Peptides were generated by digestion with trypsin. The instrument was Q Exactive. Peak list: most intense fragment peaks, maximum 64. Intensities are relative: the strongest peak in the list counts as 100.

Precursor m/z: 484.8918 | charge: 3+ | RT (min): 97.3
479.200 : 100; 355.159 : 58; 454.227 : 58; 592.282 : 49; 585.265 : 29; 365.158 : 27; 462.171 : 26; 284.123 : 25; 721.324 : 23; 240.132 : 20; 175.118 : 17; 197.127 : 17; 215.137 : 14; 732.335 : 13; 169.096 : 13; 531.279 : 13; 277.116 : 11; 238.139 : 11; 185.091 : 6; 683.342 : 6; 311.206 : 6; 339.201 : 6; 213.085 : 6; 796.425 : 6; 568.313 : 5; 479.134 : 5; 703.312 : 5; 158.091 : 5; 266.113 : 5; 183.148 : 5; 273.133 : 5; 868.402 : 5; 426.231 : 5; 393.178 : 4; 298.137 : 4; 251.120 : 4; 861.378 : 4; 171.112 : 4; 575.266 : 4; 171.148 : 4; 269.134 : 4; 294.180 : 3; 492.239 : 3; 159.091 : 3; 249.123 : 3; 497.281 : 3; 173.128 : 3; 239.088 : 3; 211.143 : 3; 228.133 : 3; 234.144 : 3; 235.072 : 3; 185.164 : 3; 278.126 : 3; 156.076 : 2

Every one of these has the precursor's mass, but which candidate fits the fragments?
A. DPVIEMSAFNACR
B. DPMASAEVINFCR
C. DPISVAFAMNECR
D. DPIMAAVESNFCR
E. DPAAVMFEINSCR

DPAAVMFEINSCR, listed as E. The counts of b and y ions that match are 3 for A, 3 for B, 3 for C, 3 for D and 13 for E.

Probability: 0.99
Identified fragments: {"158.091": "y1-NH3", "169.096": "internal-PA", "171.112": "internal-AV", "175.118": "y1", "185.091": "a2", "213.085": "b2", "228.133": "internal-IN", "240.132": "internal-PAA", "249.123": "internal-FE-CO", "266.113": "b3-H2O", "277.116": "internal-FE", "278.126": "y2", "284.123": "b3", "339.201": "internal-PAAV", "355.159": "b4", "365.158": "y3", "426.231": "a5", "454.227": "b5", "462.171": "y4-NH3", "479.200": "y4", "585.265": "b6", "592.282": "y5", "703.312": "y6-H2O", "721.324": "y6", "732.335": "b7", "861.378": "b8"}